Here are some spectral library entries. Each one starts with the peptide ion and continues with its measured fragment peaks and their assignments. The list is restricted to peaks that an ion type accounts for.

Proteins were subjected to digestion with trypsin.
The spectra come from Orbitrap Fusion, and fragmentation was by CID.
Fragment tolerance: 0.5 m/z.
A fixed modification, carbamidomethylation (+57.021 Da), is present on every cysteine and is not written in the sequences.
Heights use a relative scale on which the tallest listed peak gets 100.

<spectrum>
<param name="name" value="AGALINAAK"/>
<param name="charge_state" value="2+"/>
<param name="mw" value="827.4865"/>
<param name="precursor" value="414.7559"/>
<data>
  <pt m_z="129.07" intensity="4" ion="b2+"/>
  <pt m_z="147.19" intensity="3" ion="y1+"/>
  <pt m_z="200.11" intensity="22" ion="b3+"/>
  <pt m_z="218.22" intensity="3" ion="y2+"/>
  <pt m_z="272.23" intensity="7" ion="y3-NH3+"/>
  <pt m_z="289.23" intensity="4" ion="y3+"/>
  <pt m_z="313.33" intensity="52" ion="b4+"/>
  <pt m_z="350.85" intensity="23" ion="y7++"/>
  <pt m_z="398.33" intensity="10" ion="a5+"/>
  <pt m_z="403.25" intensity="41" ion="y4+"/>
  <pt m_z="404.26" intensity="7" ion="y4+ M+1"/>
  <pt m_z="406.00" intensity="31" ion="precursor-H2O++"/>
  <pt m_z="426.26" intensity="14" ion="b5+"/>
  <pt m_z="427.21" intensity="3" ion="b5+ M+1"/>
  <pt m_z="516.35" intensity="100" ion="y5+"/>
  <pt m_z="517.31" intensity="30" ion="y5+ M+1"/>
  <pt m_z="594.40" intensity="2" ion="b7-NH3+"/>
  <pt m_z="629.45" intensity="42" ion="y6+"/>
  <pt m_z="630.42" intensity="15" ion="y6+ M+1"/>
  <pt m_z="665.37" intensity="2" ion="b8-NH3+"/>
  <pt m_z="682.43" intensity="7" ion="b8+"/>
  <pt m_z="700.51" intensity="21" ion="y7+"/>
  <pt m_z="701.43" intensity="8" ion="y7+ M+1"/>
  <pt m_z="757.41" intensity="7" ion="y8+"/>
  <pt m_z="758.39" intensity="3" ion="y8+ M+1"/>
</data>
</spectrum>
Est. probability: 99%

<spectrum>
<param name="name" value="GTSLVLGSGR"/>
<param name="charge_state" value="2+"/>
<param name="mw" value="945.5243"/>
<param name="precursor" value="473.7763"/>
<data>
  <pt m_z="228.15" intensity="3" ion="b3-H2O+"/>
  <pt m_z="232.15" intensity="8" ion="y2+"/>
  <pt m_z="319.25" intensity="19" ion="y3+"/>
  <pt m_z="331.19" intensity="4" ion="a4+"/>
  <pt m_z="341.21" intensity="8" ion="b4-H2O+"/>
  <pt m_z="359.17" intensity="9" ion="b4+"/>
  <pt m_z="376.23" intensity="100" ion="y4+"/>
  <pt m_z="377.18" intensity="15" ion="y4+ M+1"/>
  <pt m_z="385.79" intensity="8" ion="y8-H2O++"/>
  <pt m_z="394.90" intensity="10" ion="y8++"/>
  <pt m_z="440.31" intensity="11" ion="b5-H2O+"/>
  <pt m_z="441.30" intensity="5" ion="b5-H2O+ M+1"/>
  <pt m_z="458.27" intensity="40" ion="b5+"/>
  <pt m_z="459.28" intensity="12" ion="b5+ M+1"/>
  <pt m_z="464.88" intensity="56" ion="precursor-H2O++"/>
  <pt m_z="489.27" intensity="63" ion="y5+"/>
  <pt m_z="490.29" intensity="14" ion="y5+ M+1"/>
  <pt m_z="543.33" intensity="4" ion="a6+"/>
  <pt m_z="553.36" intensity="25" ion="b6-H2O+"/>
  <pt m_z="554.29" intensity="7" ion="b6-H2O+ M+1"/>
  <pt m_z="571.33" intensity="60" ion="b6+"/>
  <pt m_z="572.36" intensity="17" ion="b6+ M+1"/>
  <pt m_z="588.35" intensity="27" ion="y6+"/>
  <pt m_z="589.33" intensity="8" ion="y6+ M+1"/>
  <pt m_z="610.45" intensity="5" ion="b7-H2O+"/>
  <pt m_z="628.43" intensity="13" ion="b7+"/>
  <pt m_z="629.37" intensity="5" ion="b7+ M+1"/>
  <pt m_z="697.41" intensity="3" ion="b8-H2O+"/>
  <pt m_z="701.48" intensity="3" ion="y7+"/>
  <pt m_z="715.40" intensity="6" ion="b8+"/>
  <pt m_z="788.55" intensity="6" ion="y8+"/>
  <pt m_z="789.53" intensity="2" ion="y8+ M+1"/>
</data>
</spectrum>
Est. probability: 99%

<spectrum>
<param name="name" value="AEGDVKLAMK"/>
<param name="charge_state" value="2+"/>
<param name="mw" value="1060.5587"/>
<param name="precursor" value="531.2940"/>
<data>
  <pt m_z="173.19" intensity="15" ion="a2+"/>
  <pt m_z="201.19" intensity="13" ion="b2+"/>
  <pt m_z="345.24" intensity="10" ion="a4+ or y6++"/>
  <pt m_z="373.13" intensity="13" ion="b4+"/>
  <pt m_z="431.42" intensity="63" ion="y8++"/>
  <pt m_z="462.36" intensity="18" ion="y4+"/>
  <pt m_z="496.25" intensity="70" ion="y9++"/>
  <pt m_z="522.40" intensity="100" ion="precursor-H2O++"/>
  <pt m_z="590.47" intensity="27" ion="y5+"/>
  <pt m_z="689.48" intensity="21" ion="y6+"/>
  <pt m_z="756.46" intensity="8" ion="a8+"/>
  <pt m_z="784.44" intensity="9" ion="b8+"/>
  <pt m_z="861.45" intensity="31" ion="y8+"/>
  <pt m_z="915.44" intensity="13" ion="b9+"/>
</data>
</spectrum>
Est. probability: 99%